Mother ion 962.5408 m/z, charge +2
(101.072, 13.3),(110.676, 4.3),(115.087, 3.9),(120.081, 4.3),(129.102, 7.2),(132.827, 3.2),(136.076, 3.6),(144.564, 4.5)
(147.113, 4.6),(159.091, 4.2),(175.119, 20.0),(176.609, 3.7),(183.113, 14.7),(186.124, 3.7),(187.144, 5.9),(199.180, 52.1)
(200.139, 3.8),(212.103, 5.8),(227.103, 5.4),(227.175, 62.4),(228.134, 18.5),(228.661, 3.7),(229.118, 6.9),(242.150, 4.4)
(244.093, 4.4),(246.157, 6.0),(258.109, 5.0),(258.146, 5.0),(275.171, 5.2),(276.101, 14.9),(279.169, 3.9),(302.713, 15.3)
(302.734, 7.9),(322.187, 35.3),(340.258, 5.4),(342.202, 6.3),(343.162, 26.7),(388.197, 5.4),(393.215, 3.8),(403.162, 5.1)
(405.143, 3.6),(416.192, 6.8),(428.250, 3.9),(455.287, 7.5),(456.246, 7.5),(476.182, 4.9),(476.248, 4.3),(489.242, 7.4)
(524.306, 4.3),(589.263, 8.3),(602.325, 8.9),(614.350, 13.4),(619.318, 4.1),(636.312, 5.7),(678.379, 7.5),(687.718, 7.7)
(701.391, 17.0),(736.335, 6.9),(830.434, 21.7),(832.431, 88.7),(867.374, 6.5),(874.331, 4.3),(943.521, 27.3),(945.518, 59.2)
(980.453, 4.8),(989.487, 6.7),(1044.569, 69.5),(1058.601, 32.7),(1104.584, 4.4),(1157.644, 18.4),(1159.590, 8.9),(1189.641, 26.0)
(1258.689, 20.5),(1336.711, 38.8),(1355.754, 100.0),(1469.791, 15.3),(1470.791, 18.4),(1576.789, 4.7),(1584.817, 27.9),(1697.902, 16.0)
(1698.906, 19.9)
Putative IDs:
#1 IILDNPTLTLEVLNEAR (prob. 99%)
Monoisotopic mass: 1923.0677 Da; Error: -0.3 ppm; Backbone bonds with an ion: 14 of 16; From protein: Protein-glutamine gamma-glutamyltransferase E (TGM3, Q08188); Protein's organism: Homo sapiens
Labelled peaks:
y12: 1355.754
y9: 1044.569
b2: 227.175
a2: 199.180
y14: 1584.817
y8: 943.521
int LDN: 343.162
y7: 830.434
y11: 1258.689
y1: 175.119
y15 iso1: 1698.906
int LN: 228.134
y13 iso1: 1470.791
y10: 1157.644
y6: 701.391
y15: 1697.902
y13: 1469.791
y5: 602.325
b4: 455.287
y12++: 678.379
int ILDN: 456.246
y4: 489.242
int LD: 229.118
int ILD: 342.202
y2: 246.157
int NP: 212.103
b3: 340.258
int NE: 244.093
int LN-CO: 200.139

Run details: Origin (species): Homo sapiens. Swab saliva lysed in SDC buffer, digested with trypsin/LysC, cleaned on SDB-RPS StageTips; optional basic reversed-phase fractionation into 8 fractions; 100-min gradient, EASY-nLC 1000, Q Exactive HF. Experimental condition: material: saliva; clinical group: healthy; fraction: 6. Precursors were fragmented using HCD.